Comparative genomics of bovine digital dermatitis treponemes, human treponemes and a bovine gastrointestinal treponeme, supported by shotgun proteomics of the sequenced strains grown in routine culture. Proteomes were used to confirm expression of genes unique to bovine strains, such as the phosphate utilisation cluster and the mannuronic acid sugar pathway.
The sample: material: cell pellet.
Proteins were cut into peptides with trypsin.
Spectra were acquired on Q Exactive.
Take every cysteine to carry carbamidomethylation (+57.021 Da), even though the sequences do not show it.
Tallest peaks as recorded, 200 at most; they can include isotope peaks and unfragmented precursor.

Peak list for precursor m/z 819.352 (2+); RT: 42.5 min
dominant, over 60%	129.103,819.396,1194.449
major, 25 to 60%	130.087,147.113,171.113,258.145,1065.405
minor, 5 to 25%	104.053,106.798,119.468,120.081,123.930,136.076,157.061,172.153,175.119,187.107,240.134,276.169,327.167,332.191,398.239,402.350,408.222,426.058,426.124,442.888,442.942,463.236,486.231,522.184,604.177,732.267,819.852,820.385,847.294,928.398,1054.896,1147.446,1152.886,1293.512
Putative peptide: LGSSVEFADSCMGQK with a sodium ion in place of a proton (+21.982 Da); the site is not settled [0.90]
Source protein: Phosphoglycerate kinase (pgk, A0A0B7GTT2)
Observed mass: 1636.689 Da
Assigned peaks: 1194.449 -> y10+, 129.103 -> y1-H2O+, 258.145 -> b3+, 171.113 -> b2+, 130.087 -> y1-NH3+, 147.113 -> y1+, 1065.405 -> y9+, 847.294 -> y7+, 1293.512 -> y11+, 928.398 -> b9+, 104.053 -> imm(M), 120.081 -> imm(F), 327.167 -> b4-H2O+, 463.236 -> y4+, 240.134 -> b3-H2O+, 332.191 -> y3+, 187.107 -> internal-SV